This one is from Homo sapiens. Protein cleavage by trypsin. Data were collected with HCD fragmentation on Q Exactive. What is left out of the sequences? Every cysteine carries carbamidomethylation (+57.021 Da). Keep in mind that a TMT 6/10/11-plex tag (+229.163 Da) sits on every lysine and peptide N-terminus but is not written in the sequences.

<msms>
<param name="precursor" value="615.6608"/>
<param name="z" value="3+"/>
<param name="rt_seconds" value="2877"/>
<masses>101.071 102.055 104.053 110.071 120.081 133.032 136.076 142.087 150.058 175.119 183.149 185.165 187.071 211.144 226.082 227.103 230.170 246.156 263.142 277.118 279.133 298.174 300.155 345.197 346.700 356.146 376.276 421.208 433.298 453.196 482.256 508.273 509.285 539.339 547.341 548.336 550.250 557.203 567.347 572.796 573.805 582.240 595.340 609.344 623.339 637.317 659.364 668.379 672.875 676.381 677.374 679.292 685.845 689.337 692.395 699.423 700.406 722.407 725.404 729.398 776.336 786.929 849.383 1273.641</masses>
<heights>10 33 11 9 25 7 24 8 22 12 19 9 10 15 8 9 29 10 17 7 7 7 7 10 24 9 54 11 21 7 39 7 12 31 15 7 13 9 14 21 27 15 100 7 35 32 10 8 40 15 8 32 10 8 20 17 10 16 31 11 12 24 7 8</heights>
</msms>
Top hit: DHLPPPEEEPLVLM - high, 99%
Theoretical neutral mass: 1843.9593 Da; Share of listed intensity explained: 44%; Protein match: NADH-cytochrome b5 reductase 3 (CYB5R3, P00387); Residues: 260-273; Species: Homo sapiens; Measured neutral mass: 1843.961 Da
Matched peaks: immonium E = 102.055; immonium M = 104.053; immonium H = 110.071; y1 = 150.058; whole tag = 230.170; y2 = 263.142; b3++ = 298.174; b1 = 345.197; b4++ = 346.700; internal PEE = 356.146; internal PPPE = 421.208; internal PPEE = 453.196; b2 = 482.256; b7++ = 508.273; internal PPPEE = 550.250; a3 = 567.347; b8++ = 572.796; internal PPEEE = 582.240; b3 = 595.340; b9++ = 637.317; internal PPPEEE = 679.292; b10++ = 685.845; b4 = 692.395